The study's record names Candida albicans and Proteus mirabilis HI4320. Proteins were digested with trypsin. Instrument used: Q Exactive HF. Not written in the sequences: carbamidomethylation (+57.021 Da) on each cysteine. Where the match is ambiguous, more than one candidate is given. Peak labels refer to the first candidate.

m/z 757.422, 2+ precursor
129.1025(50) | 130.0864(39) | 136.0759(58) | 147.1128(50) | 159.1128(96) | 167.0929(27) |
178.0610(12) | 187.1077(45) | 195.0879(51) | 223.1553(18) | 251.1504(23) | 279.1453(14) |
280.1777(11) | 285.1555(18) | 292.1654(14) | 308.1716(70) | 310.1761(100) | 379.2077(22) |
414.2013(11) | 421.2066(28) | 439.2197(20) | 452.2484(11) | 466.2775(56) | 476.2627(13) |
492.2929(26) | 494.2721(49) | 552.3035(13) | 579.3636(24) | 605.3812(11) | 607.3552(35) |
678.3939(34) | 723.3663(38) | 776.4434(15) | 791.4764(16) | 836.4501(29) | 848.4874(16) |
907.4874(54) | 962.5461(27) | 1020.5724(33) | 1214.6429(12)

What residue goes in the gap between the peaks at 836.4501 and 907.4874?
With a residue mass of 71.0371, alanine (A) matches the gap of 71.0373.

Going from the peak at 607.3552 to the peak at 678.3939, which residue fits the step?
Observed 71.0387, residue mass 71.0371, matched to alanine (A).

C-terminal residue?
Lysine [K].

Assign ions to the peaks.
{"147.1128": "y1", "310.1761": "y2", "439.2197": "y3", "552.3035": "y4", "723.3663": "y6", "836.4501": "y7", "907.4874": "y8", "1020.5724": "y9", "1214.6429": "y11", "187.1077": "b2", "494.2721": "b5", "607.3552": "b6", "678.3939": "b7", "791.4764": "b8", "962.5461": "b10", "129.1025": "y1-H2O", "130.0864": "y1-NH3", "292.1654": "y2-H2O", "421.2066": "y3-H2O", "476.2627": "b5-H2O", "159.1128": "a2", "466.2775": "a5", "579.3636": "a6", "167.0929": "int. GH-CO", "195.0879": "int. GH", "223.1553": "int. HL-CO", "251.1504": "int. HL", "285.1555": "int. LGN", "308.1716": "int. IGH", "379.2077": "int. GHLA", "414.2013": "int. GNLE", "136.0759": "imm. Y"}

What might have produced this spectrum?
SVIGHLALGNLEYK
Est. probability: 0.99